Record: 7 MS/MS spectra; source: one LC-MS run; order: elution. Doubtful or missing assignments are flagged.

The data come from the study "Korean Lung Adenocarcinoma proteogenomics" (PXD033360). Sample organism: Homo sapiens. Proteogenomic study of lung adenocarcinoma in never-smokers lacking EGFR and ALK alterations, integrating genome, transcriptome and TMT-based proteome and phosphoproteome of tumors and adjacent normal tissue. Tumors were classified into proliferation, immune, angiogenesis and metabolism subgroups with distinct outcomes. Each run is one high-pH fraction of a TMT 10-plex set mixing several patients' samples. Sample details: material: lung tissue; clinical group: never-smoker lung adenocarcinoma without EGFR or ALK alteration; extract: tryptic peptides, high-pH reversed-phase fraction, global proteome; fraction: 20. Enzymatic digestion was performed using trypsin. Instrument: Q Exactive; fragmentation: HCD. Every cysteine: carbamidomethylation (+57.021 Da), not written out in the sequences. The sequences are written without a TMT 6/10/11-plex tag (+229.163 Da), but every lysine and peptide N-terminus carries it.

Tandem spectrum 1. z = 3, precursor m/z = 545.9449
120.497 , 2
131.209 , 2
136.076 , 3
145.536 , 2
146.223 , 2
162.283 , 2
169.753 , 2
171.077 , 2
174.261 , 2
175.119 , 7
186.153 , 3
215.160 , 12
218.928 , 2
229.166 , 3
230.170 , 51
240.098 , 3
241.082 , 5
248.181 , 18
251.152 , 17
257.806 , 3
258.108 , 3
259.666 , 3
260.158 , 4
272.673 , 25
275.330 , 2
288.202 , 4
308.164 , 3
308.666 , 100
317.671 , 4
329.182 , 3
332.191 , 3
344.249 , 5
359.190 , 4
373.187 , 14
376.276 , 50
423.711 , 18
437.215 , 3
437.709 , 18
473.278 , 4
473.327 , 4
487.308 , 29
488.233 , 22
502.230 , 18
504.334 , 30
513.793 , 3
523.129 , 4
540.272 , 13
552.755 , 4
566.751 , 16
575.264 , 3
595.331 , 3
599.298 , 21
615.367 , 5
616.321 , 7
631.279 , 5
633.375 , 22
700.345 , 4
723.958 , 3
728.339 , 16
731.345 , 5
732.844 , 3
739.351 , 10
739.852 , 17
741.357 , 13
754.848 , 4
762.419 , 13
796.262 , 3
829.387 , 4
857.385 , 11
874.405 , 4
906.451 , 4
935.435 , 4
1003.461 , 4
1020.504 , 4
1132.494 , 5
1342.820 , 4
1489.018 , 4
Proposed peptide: RDDEEEEQK (confidence 99%)
Intensity explained: 62%
Species: Homo sapiens
Neutral mass: 1634.813 Da
Stretches of unproven order: R1-D2
Ion assignments:
y1: 376.276
y2: 504.334
y3: 633.375
y4: 762.419
y6: 1020.504
b2(2+): 251.152
b3: 616.321
b3(2+): 308.666
b4(2+): 373.187
b5: 874.405
b5(2+): 437.709
b6: 1003.461
b6(2+): 502.230
b7: 1132.494
b7(2+): 566.751
y2-NH3: 487.308
y3-H2O: 615.367
b3-NH3: 599.298
b4-NH3: 728.339
b5-NH3: 857.385
p-NH3(3+): 540.272
int. EQ-H2O: 240.098
int. EQ: 258.108
intact tag: 230.170

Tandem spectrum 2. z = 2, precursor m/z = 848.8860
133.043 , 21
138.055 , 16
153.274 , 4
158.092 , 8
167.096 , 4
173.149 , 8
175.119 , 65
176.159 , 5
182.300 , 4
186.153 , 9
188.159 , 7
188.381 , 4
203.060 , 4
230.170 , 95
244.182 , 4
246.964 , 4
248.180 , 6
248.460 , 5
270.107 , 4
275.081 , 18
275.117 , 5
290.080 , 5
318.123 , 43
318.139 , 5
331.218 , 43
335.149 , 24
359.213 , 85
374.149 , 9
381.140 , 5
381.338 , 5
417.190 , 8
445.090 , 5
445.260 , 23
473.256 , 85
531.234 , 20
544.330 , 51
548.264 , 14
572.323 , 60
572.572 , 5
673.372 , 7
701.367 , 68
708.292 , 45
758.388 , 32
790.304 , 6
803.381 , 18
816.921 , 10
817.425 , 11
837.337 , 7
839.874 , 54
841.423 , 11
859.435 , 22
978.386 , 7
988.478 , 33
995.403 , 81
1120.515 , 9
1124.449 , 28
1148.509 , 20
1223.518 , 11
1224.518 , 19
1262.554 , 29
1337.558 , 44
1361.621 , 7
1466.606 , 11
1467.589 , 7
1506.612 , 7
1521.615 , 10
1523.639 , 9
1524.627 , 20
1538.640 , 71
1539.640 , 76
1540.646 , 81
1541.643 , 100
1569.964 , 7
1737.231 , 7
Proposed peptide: ENVEGTECNVCR at M+1 (confidence 99%)
Intensity explained: 68%
Species: Homo sapiens
Neutral mass: 1695.757 Da (M+1 peak)
Stretches of unproven order: none
Ion assignments:
y1: 175.119
y2: 335.149
y4: 548.264
y5: 708.292
y6: 837.337
y8: 995.403
y9: 1124.449
y10: 1223.518
y11: 1337.558
b1: 359.213
b2: 473.256
b3: 572.323
b4: 701.367
b5: 758.388
b6: 859.435
b7: 988.478
b8: 1148.509
b9: 1262.554
b10: 1361.621
y1-NH3: 158.092
y2-NH3: 318.123
y3-NH3: 417.190
y4-NH3: 531.234
y8-NH3: 978.386
b6-H2O: 841.423
a1: 331.218
a2: 445.260
a3: 544.330
a4: 673.372
a8: 1120.515
p-NH3(2+): 839.874
int. CN: 275.081
int. EC: 290.080
int. CNV: 374.149
immonium C(cam): 133.043
intact tag: 230.170
y10 13C: 1224.518

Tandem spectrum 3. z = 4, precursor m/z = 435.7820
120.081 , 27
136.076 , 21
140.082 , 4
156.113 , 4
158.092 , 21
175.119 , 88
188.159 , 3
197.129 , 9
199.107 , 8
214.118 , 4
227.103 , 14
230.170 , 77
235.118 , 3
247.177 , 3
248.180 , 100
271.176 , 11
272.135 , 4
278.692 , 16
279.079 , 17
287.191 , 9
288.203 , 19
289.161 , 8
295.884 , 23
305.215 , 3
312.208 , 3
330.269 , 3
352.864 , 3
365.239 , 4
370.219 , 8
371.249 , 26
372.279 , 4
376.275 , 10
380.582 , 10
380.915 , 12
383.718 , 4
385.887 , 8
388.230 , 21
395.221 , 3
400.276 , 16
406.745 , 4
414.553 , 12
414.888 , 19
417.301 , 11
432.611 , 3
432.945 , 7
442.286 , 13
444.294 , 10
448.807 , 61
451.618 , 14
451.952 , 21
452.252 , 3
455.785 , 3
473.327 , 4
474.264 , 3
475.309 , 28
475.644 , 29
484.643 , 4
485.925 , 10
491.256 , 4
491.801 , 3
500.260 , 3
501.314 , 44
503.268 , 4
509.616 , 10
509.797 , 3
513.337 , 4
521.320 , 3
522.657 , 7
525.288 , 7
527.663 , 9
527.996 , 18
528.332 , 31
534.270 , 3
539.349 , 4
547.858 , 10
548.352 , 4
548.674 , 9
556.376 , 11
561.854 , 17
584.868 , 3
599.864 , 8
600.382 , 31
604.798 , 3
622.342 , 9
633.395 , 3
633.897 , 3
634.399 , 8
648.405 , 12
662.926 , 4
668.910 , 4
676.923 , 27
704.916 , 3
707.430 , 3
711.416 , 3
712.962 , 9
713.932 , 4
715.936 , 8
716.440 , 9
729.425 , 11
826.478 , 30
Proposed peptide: GLRKPEVGGVIR at M+1 (confidence 99%)
Intensity explained: 45%
Species: Homo sapiens
Neutral mass: 1739.099 Da (M+1 peak)
Stretches of unproven order: none
Ion assignments:
y1: 175.119
y2: 288.203
y4: 444.294
y5: 501.314
y6: 600.382
y7: 729.425
y8: 826.478
b1: 287.191
b2: 400.276
b3: 556.376
b3(2+): 278.692
b4(3+): 305.215
b6(3+): 380.582
b8(3+): 432.611
b9(2+): 676.923
b9(3+): 451.618
b10(3+): 484.643
y1-NH3: 158.092
y2-NH3: 271.176
y7-H2O: 711.416
b3-NH3: 539.349
b4-NH3(2+): 448.807
b6-NH3(2+): 561.854
a2: 372.279
int. VGG: 214.118
intact tag: 230.170
b6(3+) 13C: 380.915
b8(3+) 13C: 432.945
b9(3+) 13C: 451.952

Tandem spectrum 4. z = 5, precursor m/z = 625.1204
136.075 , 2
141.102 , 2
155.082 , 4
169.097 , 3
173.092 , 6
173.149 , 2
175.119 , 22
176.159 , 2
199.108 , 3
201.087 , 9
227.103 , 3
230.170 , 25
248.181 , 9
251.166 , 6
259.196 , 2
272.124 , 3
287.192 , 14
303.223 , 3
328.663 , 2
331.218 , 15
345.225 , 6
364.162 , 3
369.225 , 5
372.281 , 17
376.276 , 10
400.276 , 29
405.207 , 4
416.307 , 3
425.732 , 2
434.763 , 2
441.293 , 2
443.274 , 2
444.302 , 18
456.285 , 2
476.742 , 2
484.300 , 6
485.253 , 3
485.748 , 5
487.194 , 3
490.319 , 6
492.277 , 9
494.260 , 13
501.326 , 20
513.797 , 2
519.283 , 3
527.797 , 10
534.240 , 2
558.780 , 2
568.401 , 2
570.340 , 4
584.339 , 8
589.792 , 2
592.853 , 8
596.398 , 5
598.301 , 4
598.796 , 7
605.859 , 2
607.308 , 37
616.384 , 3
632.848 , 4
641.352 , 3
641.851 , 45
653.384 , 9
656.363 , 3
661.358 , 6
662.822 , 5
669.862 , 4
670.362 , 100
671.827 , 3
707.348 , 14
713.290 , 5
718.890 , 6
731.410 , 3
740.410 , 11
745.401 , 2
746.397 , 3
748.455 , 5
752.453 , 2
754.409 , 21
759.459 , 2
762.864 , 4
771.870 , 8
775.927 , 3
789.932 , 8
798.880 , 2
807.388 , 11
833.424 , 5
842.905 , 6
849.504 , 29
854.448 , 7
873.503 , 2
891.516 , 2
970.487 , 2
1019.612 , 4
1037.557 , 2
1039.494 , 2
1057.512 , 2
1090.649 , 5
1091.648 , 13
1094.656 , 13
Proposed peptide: TLPNGRDALDGPAAEAEPEHSFDGLRR at M+1 (confidence 98%)
Intensity explained: 67%
Species: Homo sapiens
Neutral mass: 3120.566 Da (M+1 peak)
Stretches of unproven order: P3-R6, S21-D23, G24-R26
Ion assignments:
y1: 175.119
y4: 501.326
y4(2+): 251.166
y7(2+): 425.732
y8(2+): 494.260
y9(2+): 558.780
y10(2+): 607.308
y10(3+): 405.207
y11(2+): 671.827
y12(2+): 707.348
y13(2+): 771.870
y14(2+): 807.388
y15(2+): 842.905
b1: 331.218
b2: 444.302
b6(2+): 434.763
b7(2+): 492.277
b8(2+): 527.797
b9(2+): 584.339
b10(2+): 641.851
b11(2+): 670.362
b12(2+): 718.890
b13(2+): 754.409
b14(2+): 789.932
b15(2+): 854.448
y4-NH3: 484.300
y6-NH3: 746.397
y7-NH3: 833.424
y8-NH3: 970.487
y8-H2O(2+): 485.253
y8-NH3(2+): 485.748
y10-H2O(2+): 598.301
y10-NH3(2+): 598.796
y11-H2O(2+): 662.822
y13-H2O(2+): 762.864
y14-NH3(2+): 798.880
b8-NH3: 1037.557
b8-NH3(2+): 519.283
b10-H2O(2+): 632.848
b11-H2O(2+): 661.358
a1: 303.223
a2: 416.307
int. PA-CO: 141.102
int. GP: 155.082
int. PA: 169.097
int. AE-CO: 173.092
int. EP-CO: 199.108
int. AE: 201.087
int. EP: 227.103
int. AAE: 272.124
int. PEH: 364.162
int. HSFD: 487.194
int. PEHSFD: 713.290
intact tag: 230.170

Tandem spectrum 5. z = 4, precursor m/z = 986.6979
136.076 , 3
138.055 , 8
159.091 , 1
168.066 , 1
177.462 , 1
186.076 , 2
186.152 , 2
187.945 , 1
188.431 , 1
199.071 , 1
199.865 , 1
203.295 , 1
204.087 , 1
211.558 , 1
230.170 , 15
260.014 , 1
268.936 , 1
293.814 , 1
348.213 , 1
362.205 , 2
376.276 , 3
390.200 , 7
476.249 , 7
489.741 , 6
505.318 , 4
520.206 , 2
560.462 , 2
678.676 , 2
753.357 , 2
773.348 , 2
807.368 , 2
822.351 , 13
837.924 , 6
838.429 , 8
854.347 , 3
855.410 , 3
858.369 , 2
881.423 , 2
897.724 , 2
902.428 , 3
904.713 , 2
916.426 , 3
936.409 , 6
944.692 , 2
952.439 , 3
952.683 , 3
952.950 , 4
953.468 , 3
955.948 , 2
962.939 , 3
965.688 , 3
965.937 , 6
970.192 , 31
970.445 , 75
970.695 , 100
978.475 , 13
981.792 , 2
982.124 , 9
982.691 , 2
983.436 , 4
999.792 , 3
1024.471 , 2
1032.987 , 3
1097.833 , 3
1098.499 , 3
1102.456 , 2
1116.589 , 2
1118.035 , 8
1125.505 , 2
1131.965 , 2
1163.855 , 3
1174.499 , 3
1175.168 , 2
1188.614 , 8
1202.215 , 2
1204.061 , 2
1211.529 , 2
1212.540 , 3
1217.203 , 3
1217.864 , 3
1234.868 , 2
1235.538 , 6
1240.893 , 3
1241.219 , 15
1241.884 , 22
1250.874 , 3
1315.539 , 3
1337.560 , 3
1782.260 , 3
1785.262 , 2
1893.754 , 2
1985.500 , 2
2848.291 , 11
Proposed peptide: CNM[Oxidation]GYEYSERGDAVCTESGWRPLPSCEEK at M+2 (confidence 90%)
Intensity explained: 60%
Species: Homo sapiens
Neutral mass: 3942.762 Da (M+2 peak)
Stretches of unproven order: N2-M3, G4-Y5, E6-R10, G11-D12, A13-V14, C15-E17, S18-R21, P22-L23, S25-E27
Ion assignments:
y1: 376.276
y2: 505.318
y5: 881.423
y6: 978.475
y6(2+): 489.741
y8: 1188.614
y12(2+): 837.924
y15(2+): 1032.987
y17(2+): 1118.035
y19(2+): 1204.061
y24(3+): 1024.471
y26(3+): 1097.833
b1: 390.200
b12(2+): 854.347
b5-CH4SO: 807.368
b6-CH4SO: 936.409
b9-CH4SO: 1315.539
a1: 362.205
a2: 476.249
p-CH4SO(4+): 970.192
immonium Y: 136.076
immonium W: 159.091
intact tag: 230.170
y12(2+) 13C: 838.429
p-CH4SO(4+) 13C: 970.445
p-CH4SO(4+) 13C2: 970.695

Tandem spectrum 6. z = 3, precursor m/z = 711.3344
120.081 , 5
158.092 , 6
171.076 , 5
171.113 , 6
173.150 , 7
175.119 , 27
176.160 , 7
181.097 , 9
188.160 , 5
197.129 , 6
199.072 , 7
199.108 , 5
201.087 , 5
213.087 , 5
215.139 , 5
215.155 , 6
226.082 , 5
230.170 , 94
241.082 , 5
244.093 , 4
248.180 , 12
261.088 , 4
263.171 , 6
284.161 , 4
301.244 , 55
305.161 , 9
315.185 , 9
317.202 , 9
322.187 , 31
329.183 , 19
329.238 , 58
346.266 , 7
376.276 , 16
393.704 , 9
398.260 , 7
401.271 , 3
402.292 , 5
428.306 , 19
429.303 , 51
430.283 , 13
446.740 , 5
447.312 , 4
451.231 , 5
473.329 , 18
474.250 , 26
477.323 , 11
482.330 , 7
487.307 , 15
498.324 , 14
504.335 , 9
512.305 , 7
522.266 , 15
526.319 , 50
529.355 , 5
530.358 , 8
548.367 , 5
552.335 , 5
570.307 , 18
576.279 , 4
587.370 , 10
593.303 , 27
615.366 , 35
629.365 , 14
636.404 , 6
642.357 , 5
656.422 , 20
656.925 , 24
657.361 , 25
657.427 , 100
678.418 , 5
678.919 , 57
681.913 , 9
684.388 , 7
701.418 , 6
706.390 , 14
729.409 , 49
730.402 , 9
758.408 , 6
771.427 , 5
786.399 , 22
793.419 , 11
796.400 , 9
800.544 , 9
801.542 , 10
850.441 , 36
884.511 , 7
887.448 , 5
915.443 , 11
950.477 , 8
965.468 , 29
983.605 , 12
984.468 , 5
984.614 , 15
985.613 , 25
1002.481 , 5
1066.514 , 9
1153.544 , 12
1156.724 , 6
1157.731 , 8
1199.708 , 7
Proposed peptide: VMNM[Oxidation]EESTN[Deamidated]GSLAAEFR (confidence 70%) / VM[Oxidation]NMEESTN[Deamidated]GSLAAEFR (confidence 30%)
Species: Homo sapiens
Neutral mass: 2130.981 Da
Ion assignments, assuming the first:
y1: 175.119
y2: 322.187
y3: 451.231
y4: 522.266
y5: 593.303
y6: 706.390
y7: 793.419
y8: 850.441
y9: 965.468
y10: 1066.514
y11: 1153.544
b1: 329.238
y1-NH3: 158.092
y2-NH3: 305.161
y5-NH3: 576.279
b4-CH4SO: 657.361
b5-CH4SO: 786.399
b6-CH4SO: 915.443
b7-CH4SO: 1002.481
a1: 301.244
int. GSLA: 329.183
immonium F: 120.081
intact tag: 230.170

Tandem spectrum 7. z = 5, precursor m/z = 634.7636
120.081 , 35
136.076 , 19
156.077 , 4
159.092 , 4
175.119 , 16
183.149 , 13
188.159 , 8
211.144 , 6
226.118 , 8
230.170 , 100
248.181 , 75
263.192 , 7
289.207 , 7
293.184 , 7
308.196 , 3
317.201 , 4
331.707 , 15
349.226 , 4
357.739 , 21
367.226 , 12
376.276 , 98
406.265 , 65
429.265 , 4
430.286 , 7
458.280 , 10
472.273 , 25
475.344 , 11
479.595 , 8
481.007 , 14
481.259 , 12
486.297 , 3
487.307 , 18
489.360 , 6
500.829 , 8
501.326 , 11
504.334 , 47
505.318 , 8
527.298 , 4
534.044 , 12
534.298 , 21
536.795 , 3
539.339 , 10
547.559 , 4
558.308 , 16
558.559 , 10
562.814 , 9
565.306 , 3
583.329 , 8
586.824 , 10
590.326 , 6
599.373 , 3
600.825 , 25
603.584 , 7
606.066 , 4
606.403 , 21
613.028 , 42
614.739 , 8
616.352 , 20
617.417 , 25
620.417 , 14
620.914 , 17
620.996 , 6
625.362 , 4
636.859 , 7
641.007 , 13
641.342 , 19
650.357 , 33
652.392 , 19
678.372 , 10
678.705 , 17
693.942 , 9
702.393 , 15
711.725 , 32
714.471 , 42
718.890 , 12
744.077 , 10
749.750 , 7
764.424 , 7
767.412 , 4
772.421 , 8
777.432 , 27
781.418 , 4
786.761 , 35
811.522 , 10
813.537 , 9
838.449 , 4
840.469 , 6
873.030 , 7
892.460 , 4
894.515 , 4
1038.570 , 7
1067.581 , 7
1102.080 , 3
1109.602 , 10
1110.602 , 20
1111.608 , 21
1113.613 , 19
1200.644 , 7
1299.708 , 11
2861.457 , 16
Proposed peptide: IDRLTDEGAVHVNDRIVPQPPLQK at M+1 (confidence 90%) / IDRLTDEGAVHVN[Deamidated]DRIVPQPPLQK (confidence 10%)
Intensity explained: 48%
Species: Homo sapiens
Neutral mass: 3168.782 Da (M+1 peak)
Stretches of unproven order: I1-D2, R3-D6, V12-R15
Ion assignments, assuming the first:
y1: 376.276
y2: 504.334
y3: 617.417
y4: 714.471
y4(2+): 357.739
y5: 811.522
y5(2+): 406.265
b2: 458.280
b6(2+): 472.273
b7(2+): 536.795
b8(2+): 565.306
b9: 1200.644
b9(2+): 600.825
b10: 1299.708
b10(2+): 650.357
b11(2+): 718.890
b11(3+): 479.595
b15(3+): 641.007
b16(3+): 678.705
b17(3+): 711.725
b18(3+): 744.077
b19(3+): 786.761
y2-NH3: 487.307
y4-NH3(2+): 349.226
a2: 430.286
int. PL-CO: 183.149
int. PL: 211.144
int. PQ: 226.118
int. PPL: 308.196
intact tag: 230.170
b15(3+) 13C: 641.342